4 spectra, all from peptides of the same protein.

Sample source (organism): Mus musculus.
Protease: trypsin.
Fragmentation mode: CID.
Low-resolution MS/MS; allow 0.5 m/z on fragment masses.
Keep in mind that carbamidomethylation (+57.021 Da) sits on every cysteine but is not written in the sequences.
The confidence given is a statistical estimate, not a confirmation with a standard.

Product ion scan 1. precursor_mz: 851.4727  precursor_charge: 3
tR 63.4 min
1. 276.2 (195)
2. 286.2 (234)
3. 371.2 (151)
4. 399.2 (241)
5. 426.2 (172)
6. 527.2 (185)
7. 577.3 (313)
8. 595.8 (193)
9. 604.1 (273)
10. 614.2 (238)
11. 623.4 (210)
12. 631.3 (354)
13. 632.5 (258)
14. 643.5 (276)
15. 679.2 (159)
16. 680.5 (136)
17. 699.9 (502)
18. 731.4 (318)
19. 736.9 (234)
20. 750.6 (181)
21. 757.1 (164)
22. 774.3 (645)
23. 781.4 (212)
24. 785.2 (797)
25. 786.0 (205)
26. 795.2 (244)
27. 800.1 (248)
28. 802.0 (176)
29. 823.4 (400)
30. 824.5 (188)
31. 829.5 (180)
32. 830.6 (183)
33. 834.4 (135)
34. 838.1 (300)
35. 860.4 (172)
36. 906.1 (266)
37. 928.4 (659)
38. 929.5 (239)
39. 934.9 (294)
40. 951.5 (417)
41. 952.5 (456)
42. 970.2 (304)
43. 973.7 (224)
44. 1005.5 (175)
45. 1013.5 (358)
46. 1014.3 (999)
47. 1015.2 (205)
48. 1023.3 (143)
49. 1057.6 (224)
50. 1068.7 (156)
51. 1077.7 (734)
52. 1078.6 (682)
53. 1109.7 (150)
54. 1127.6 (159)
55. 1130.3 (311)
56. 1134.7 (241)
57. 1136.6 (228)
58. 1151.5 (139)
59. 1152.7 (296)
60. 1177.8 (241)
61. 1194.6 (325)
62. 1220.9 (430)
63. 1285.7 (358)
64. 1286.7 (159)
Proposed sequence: IGDLQSQIVSLLK(+6.02)AEQGSGPVSGEK(+6.02)
Confidence in the match: 99%
Lower-ranked matches: n/a
Explained peaks:
* 426.2 = y4
* 679.2 = y7
* 823.4 = y9
* 951.5 = y10
* 1151.5 = y12
* 1285.7 = y13
* 643.5 = y13++
* 699.9 = y14++
* 800.1 = y16++
* 906.1 = y18++
* 970.2 = y19++
* 1013.5 = y20++
* 1077.7 = y21++
* 286.2 = b3
* 399.2 = b4
* 527.2 = b5
* 614.2 = b6
* 736.9 = b14++
* 802.0 = b15++
* 1068.7 = y21-H2O++
* 371.2 = a4
* 824.5 = y9 13C
* 1286.7 = y13 13C

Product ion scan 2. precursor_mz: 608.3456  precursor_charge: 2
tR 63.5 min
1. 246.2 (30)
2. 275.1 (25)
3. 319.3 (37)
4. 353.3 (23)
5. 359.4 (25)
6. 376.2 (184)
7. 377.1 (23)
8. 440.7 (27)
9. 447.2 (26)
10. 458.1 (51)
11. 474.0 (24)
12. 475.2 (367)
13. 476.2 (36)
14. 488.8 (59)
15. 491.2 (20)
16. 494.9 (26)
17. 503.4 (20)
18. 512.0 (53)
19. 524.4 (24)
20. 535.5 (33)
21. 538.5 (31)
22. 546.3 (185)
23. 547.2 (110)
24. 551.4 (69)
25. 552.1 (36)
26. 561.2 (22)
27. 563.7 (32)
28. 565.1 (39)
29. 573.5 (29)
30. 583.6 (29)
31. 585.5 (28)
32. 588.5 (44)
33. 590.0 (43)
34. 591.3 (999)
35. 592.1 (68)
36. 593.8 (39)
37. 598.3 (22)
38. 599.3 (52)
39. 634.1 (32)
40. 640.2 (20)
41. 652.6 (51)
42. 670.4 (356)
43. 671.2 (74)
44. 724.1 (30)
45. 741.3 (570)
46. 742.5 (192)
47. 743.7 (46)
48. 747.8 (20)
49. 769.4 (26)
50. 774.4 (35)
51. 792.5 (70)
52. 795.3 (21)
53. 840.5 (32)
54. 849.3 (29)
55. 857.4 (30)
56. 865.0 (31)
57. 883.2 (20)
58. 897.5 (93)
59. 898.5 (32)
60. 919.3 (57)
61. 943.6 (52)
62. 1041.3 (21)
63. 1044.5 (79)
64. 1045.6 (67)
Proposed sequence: (+43.01)-QFGVAPLTIAR
Confidence in the match: 90%
Lower-ranked matches: n/a
Explained peaks:
* 246.2 = y2
* 670.4 = y6
* 741.3 = y7
* 897.5 = y9
* 319.3 = b2
* 376.2 = b3
* 475.2 = b4
* 546.3 = b5
* 857.4 = b8
* 447.2 = a4
* 377.1 = b3 13C
* 476.2 = b4 13C
* 671.2 = y6 13C
* 742.5 = y7 13C
* 898.5 = y9 13C

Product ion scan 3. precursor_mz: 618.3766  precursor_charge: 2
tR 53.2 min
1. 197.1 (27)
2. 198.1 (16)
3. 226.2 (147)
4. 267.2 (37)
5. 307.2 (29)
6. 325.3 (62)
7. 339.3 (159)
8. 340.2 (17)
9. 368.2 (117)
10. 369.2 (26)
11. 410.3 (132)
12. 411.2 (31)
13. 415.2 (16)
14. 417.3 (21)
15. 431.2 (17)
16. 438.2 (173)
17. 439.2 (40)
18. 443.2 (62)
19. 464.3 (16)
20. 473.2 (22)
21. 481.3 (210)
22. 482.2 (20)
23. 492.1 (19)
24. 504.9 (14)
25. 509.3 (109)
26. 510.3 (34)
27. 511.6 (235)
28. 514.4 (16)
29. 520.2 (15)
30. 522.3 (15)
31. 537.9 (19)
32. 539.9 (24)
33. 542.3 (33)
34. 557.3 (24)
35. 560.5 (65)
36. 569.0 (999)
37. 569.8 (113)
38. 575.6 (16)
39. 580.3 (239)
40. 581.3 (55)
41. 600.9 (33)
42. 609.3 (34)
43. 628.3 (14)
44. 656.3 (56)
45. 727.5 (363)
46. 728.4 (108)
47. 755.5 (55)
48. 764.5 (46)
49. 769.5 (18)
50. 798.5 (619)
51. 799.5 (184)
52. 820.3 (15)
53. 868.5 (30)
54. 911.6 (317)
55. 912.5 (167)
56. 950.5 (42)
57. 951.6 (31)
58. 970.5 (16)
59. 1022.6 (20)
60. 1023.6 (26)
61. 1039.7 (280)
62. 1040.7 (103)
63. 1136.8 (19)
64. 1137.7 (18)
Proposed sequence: VPQIAFVITGGK(+6.02)
Confidence in the match: 99%
Lower-ranked matches: n/a
Explained peaks:
* 267.2 = y3
* 368.2 = y4
* 481.3 = y5
* 580.3 = y6
* 727.5 = y7
* 798.5 = y8
* 911.6 = y9
* 1039.7 = y10
* 569.0 = y11++
* 197.1 = b2
* 325.3 = b3
* 438.2 = b4
* 509.3 = b5
* 656.3 = b6
* 755.5 = b7
* 868.5 = b8
* 1022.6 = y10-NH3
* 511.6 = y10-H2O++
* 307.2 = b3-H2O
* 410.3 = a4
* 609.3 = p-H2O++
* 369.2 = y4 13C
* 439.2 = b4 13C
* 482.2 = y5 13C
* 510.3 = b5 13C
* 581.3 = y6 13C
* 728.4 = y7 13C
* 799.5 = y8 13C
* 912.5 = y9 13C
* 1040.7 = y10 13C

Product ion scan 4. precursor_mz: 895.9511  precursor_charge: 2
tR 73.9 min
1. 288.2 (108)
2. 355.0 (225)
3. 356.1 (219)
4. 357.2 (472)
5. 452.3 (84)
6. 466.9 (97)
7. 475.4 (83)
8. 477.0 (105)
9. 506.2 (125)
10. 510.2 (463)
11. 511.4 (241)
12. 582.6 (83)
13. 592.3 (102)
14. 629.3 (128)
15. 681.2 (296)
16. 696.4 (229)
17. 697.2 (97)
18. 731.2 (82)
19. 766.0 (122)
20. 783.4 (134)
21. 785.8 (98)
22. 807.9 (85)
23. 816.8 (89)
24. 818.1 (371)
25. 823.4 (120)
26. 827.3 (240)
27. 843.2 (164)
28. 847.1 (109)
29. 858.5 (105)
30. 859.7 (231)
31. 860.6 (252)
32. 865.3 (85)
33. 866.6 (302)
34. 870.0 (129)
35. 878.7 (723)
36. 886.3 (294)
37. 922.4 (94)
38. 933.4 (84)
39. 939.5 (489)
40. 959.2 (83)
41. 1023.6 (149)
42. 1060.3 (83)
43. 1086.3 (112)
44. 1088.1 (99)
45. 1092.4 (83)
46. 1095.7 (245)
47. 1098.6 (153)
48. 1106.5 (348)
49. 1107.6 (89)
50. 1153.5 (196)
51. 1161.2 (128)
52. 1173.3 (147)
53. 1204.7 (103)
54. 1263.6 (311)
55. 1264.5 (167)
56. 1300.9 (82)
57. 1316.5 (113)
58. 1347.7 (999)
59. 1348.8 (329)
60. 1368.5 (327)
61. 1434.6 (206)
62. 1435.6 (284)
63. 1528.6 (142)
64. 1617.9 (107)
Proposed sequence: (+43.01)-ISLSPEYVYSVSTFR
Confidence in the match: 90%
Lower-ranked matches: n/a
Explained peaks:
* 510.2 = y4
* 696.4 = y6
* 859.7 = y7
* 1347.7 = y11
* 1434.6 = y12
* 818.1 = y14++
* 357.2 = b3
* 1095.7 = b9
* 1368.5 = b12
* 592.3 = y5-NH3
* 1263.6 = b11-H2O
* 1264.5 = b11-H2O 13C
* 1348.8 = y11 13C

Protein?
Collagen alpha-3(VI) chain (Col6a3, E9PWQ3).